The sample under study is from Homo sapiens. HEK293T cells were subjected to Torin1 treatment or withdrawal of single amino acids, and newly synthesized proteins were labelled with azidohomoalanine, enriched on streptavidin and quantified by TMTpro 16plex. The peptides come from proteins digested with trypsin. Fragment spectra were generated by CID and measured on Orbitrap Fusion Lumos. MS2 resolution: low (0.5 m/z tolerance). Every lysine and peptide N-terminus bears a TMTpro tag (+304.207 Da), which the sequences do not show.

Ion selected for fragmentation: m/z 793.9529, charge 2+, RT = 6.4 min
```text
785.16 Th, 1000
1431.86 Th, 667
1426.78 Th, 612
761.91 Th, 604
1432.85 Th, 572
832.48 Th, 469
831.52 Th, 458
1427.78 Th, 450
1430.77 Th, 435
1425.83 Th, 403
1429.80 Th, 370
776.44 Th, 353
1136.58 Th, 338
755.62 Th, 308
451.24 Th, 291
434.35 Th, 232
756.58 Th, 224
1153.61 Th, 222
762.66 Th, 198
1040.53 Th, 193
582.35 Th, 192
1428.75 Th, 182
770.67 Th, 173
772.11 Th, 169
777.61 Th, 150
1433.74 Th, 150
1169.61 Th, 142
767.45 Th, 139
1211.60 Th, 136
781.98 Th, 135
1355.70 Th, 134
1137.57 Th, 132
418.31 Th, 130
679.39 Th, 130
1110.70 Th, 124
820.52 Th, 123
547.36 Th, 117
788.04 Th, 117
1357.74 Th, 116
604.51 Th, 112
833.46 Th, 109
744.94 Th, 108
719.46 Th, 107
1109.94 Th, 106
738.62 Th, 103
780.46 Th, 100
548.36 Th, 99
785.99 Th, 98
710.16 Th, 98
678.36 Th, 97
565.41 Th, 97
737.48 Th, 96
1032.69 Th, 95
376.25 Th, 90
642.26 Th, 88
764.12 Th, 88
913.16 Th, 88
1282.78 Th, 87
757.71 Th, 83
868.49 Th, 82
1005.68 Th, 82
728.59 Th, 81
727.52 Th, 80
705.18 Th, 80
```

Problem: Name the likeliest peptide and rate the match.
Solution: EIGYTHMK
Reliability: 90%

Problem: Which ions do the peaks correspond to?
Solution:
434.35,b1 or y1-NH3
451.24,y1
547.36,b2
582.35,y2
719.46,y3
767.45,b4
785.16,p-H2O^2+
820.52,y4
868.49,b5
1040.53,y6
1136.58,b7
1137.57,b7 iso1
1153.61,y7

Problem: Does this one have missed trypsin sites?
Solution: The peptide contains none.

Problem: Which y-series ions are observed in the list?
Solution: y1, y2, y3, y4, y6 and y7.

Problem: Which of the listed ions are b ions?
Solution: b2, b4, b5 and b7.